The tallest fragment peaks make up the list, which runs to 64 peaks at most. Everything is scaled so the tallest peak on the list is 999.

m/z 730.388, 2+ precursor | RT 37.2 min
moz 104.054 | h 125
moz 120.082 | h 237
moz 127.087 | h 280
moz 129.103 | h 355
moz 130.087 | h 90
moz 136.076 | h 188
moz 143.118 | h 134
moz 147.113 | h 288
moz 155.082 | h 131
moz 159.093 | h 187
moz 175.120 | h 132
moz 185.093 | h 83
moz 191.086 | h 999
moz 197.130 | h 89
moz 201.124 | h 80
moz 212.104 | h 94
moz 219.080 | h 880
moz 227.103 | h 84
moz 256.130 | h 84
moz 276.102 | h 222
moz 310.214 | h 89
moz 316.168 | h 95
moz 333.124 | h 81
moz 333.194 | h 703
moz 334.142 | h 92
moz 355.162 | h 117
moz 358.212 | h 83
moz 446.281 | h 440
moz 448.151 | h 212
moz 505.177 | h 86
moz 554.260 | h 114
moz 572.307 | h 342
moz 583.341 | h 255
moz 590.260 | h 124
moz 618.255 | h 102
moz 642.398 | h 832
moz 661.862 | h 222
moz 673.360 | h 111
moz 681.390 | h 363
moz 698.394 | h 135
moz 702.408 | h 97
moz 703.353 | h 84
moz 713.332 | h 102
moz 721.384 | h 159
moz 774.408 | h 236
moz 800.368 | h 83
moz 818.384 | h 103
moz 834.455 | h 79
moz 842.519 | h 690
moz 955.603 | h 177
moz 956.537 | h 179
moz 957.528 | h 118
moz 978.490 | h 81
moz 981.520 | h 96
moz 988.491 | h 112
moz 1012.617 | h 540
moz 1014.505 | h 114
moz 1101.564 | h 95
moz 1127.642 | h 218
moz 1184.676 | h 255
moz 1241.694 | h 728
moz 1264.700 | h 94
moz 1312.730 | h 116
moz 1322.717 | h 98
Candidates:
1. M[Oxidation]AGGDGLLSPVLWK, 0.99
PTMs: oxidation on M1
Matched intensity: 70%
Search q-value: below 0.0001
Order taken from the database: L8-S9, P10-V11
Fragment assignments: 104.054 [imm M], 129.103 [y1-H2O], 130.087 [y1-NH3], 147.113 [y1], 155.082 [b2-CH4SO], 159.093 [imm W], 185.093 [int(SP)], 191.086 [a2], 197.130 [int(PV)], 201.124 [int(LS)], 212.104 [b3-CH4SO], 219.080 [b2], 276.102 [b3], 310.214 [int(PVL)], 316.168 [y2-NH3], 333.124 [b4], 333.194 [y2], 446.281 [y3], 448.151 [b5], 505.177 [b6], 554.260 [b7-CH4SO], 590.260 [a7], 618.255 [b7], 642.398 [y5], 713.332 [b8-H2O], 721.384 [parent-H2O++], 800.368 [b9-H2O], 818.384 [b9], 842.519 [y7], 955.603 [y8], 1012.617 [y9], 1014.505 [b11], 1127.642 [y10], 1184.676 [y11], 1241.694 [y12], 1312.730 [y13]

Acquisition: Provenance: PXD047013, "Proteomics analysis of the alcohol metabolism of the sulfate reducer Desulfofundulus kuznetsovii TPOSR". The sample under study is from Desulfofundulus sp. TPOSR. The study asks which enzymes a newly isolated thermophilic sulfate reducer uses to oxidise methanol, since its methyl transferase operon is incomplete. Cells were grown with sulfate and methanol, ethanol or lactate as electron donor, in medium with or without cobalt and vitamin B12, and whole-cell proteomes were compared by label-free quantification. The sample: strain: TPOSR (DSM 110707); genome: GCF_011393055.1; material: cells; treatment: lactate (20 mM) as electron donor; time: mid-exponential phase. Digestion of the proteins employed trypsin. The peptide ions were fragmented by HCD; the mass spectrometer was Orbitrap Exploris 480.